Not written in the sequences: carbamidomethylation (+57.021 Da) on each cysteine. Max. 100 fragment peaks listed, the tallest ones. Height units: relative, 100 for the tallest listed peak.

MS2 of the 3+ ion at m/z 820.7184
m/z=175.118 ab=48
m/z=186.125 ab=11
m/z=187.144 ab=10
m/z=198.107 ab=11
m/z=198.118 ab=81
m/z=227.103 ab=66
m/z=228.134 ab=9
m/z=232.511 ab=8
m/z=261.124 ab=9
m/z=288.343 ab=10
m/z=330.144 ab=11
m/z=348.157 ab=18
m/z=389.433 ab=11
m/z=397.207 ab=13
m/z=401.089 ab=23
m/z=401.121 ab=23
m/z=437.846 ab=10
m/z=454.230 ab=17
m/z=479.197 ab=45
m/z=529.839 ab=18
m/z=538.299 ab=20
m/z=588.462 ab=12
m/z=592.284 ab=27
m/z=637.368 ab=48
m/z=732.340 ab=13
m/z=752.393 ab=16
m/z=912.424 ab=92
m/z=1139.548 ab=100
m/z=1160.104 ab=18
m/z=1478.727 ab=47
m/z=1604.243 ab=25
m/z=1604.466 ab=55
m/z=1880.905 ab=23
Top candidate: PSYMIMCVPEINLCDVSLYR [99%]
Mods: only the fixed ones | Molecular formula: C107H170N26O32S4 | Precursor mass error: -1.0 ppm | Share of listed intensity explained: 59% | Bonds covered: 10 of 19 | Observed mass: 2459.133 Da | Order not fixed by the main ion series: P1-Y3, M6-V8, P9-I11, N12-L13, S17-Y19
Marked peaks:
175.12	y1
227.10	int PE
228.13	int IN
330.14	b3-H2O
348.16	b3
454.23	int PEIN
479.20	b4
538.30	y4
592.28	b5
637.37	y5
752.39	y6
912.42	y7
1139.55	y9
1478.73	y12

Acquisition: The sample comes from Schistosoma mansoni. Experimental condition: material: esophageal fragment; time: adult, 45 days after mouse infection. Protease used: trypsin.